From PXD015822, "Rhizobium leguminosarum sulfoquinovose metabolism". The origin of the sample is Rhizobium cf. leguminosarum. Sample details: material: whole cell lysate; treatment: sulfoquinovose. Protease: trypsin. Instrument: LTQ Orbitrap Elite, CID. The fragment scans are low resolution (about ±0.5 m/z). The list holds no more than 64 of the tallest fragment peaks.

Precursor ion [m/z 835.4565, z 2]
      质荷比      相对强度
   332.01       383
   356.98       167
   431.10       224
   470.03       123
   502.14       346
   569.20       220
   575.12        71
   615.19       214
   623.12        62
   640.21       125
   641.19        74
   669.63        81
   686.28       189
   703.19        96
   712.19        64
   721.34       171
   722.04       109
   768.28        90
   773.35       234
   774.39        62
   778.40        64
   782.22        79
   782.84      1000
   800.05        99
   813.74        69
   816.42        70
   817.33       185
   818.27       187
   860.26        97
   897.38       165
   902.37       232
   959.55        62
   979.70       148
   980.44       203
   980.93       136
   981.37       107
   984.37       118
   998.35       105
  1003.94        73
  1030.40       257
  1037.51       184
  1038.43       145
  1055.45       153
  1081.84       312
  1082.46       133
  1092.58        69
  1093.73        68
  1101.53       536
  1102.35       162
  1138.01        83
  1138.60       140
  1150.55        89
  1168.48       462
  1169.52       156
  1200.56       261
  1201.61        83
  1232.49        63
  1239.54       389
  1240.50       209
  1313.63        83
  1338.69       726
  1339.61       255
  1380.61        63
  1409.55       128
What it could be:
* DLQIVAQESAIAVANK | 99%
Precursor error: -3.7 ppm; Matched intensity: 63%; Cleavages seen: 14 of 15; Observed mass: 1668.898 Da; Residues the ladder does not order: N15-K16
Peaks accounted for:
  332.01 y3
  431.10 y4
  502.14 y5
  615.19 y6
  686.28 y7
  773.35 y8
  902.37 y9
  1030.40 y10
  1101.53 y11
  1200.56 y12
  1313.63 y13
  721.34 y14++
  778.40 y15++
  356.98 b3
  470.03 b4
  569.20 b5
  640.21 b6
  768.28 b7
  897.38 b8
  984.37 b9
  1055.45 b10
  1168.48 b11
  1239.54 b12
  1338.69 b13
  1409.55 b14
  712.19 y14-H2O++
  623.12 b6-NH3
  1150.55 b11-H2O
  774.39 y8 iso1
  1102.35 y11 iso1
  1169.52 b11 iso1
  1201.61 y12 iso1
  1240.50 b12 iso1
  1339.61 b13 iso1